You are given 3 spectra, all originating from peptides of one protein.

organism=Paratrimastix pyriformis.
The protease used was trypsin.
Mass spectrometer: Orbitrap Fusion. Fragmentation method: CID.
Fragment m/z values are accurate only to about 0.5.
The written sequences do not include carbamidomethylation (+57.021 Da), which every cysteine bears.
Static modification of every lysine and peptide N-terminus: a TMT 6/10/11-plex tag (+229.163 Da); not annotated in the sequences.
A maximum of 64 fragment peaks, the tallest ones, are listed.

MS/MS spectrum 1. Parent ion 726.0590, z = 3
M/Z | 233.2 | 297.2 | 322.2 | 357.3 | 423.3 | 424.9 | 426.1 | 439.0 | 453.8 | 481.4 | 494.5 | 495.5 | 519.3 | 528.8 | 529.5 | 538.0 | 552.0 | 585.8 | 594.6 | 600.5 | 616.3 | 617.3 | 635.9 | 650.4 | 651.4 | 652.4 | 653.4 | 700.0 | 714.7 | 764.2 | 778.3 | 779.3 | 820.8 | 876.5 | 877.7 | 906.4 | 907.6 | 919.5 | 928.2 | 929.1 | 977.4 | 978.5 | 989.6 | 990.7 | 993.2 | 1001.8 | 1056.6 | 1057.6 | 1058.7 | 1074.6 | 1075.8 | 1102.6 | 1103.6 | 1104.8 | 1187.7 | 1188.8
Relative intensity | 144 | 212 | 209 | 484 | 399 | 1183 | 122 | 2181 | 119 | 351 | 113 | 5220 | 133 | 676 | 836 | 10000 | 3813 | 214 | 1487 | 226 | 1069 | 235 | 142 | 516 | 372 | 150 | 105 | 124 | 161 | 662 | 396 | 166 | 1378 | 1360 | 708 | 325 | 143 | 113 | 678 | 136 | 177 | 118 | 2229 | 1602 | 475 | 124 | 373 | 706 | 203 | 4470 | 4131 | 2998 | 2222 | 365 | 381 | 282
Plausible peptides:
  EEQPYIIPAQQLNTFR, probability 0.99
Peak assignments: y2 322.2; y3 423.3; b5(2+) 439.0; b6(2+) 495.5; y9(2+) 538.0; b7(2+) 552.0; y10(2+) 594.6; b8(2+) 600.5; b3 616.3; b3 M+1 617.3; y5 650.4; b11(2+) 764.2; y6 778.3; y6 M+1 779.3; b12(2+) 820.8; b5 876.5; y7 906.4; y7 M+1 907.6; b14(2+) 928.2; b6 989.6; b6 M+1 990.7; y9-H2O 1056.6; y9-NH3 1057.6; y9-NH3 M+1 1058.7; y9 1074.6; b7 1102.6; b7 M+1 1103.6; y10 1187.7; y10 M+1 1188.8

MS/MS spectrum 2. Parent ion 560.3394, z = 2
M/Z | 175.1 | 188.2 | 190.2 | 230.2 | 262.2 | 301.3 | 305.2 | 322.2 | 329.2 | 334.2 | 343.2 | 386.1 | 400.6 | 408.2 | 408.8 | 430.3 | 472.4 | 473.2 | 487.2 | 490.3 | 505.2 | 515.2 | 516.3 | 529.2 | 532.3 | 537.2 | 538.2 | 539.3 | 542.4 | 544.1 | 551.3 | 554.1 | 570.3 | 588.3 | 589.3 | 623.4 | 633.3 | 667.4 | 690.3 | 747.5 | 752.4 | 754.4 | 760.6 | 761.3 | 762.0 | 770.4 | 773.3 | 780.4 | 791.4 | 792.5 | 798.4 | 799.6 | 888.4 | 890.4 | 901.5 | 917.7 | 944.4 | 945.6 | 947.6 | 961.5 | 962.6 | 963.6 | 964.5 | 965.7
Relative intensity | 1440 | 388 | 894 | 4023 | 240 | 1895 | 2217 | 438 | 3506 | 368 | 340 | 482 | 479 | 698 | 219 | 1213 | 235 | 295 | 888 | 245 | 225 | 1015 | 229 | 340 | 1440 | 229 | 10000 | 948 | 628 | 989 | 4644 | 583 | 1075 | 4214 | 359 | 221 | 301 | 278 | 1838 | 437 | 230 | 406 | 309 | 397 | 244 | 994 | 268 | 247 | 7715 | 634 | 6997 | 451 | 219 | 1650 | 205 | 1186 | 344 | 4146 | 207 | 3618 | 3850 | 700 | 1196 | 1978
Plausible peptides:
  VTGTPIFR, probability 0.99
Peak assignments: y1 175.1; a1 301.3; y2-NH3 305.2; y2 322.2; b1 329.2; b2 430.3; b3 487.2; y4-NH3 515.2; y4-NH3 M+1 516.3; y4 532.3; prec-H2O(2+) 551.3; b4-H2O 570.3; b4 588.3; b4 M+1 589.3; y5 633.3; b5-H2O 667.4; y6 690.3; b6-H2O 780.4; y7 791.4; y7 M+1 792.5; b6 798.4; b7 945.6

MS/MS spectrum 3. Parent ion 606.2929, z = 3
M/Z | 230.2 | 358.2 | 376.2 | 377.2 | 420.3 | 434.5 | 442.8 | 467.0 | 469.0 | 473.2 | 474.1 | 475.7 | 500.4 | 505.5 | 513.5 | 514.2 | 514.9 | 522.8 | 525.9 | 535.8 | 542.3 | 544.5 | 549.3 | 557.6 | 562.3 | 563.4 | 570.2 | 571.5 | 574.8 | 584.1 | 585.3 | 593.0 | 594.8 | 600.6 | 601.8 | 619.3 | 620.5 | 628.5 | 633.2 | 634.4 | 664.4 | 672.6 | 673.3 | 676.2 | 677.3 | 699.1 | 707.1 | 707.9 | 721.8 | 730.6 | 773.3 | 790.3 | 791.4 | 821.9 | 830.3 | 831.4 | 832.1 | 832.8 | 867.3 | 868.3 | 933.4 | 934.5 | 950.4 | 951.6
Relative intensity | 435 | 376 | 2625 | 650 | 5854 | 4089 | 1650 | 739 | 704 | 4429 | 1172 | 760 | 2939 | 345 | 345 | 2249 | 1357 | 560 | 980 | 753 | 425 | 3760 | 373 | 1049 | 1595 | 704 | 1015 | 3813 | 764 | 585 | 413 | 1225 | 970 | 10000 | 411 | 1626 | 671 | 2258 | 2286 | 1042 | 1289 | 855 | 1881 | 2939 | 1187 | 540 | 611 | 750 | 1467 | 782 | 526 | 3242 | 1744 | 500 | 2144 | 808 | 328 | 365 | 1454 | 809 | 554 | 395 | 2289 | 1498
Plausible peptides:
  QDCPHCNGGWK, probability 0.99
Peak assignments: y1 376.2; y1 M+1 377.2; b5(2+) 434.5; b2 473.2; b2 M+1 474.1; y6(2+) 475.7; b6(2+) 514.2; y7(2+) 544.5; y2 562.3; y2 M+1 563.4; b7(2+) 571.5; y8(2+) 593.0; prec-H2O(3+) 600.6; y3 619.3; y3 M+1 620.5; b9(2+) 628.5; b3 633.2; b3 M+1 634.4; y4 676.2; y4 M+1 677.3; y5 790.3; y5 M+1 791.4; b5 867.3; b5 M+1 868.3; y6-NH3 933.4; y6-NH3 M+1 934.5; y6 950.4

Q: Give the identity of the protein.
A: Histidine kinase (PAPYR_703, A0ABQ8UZ95).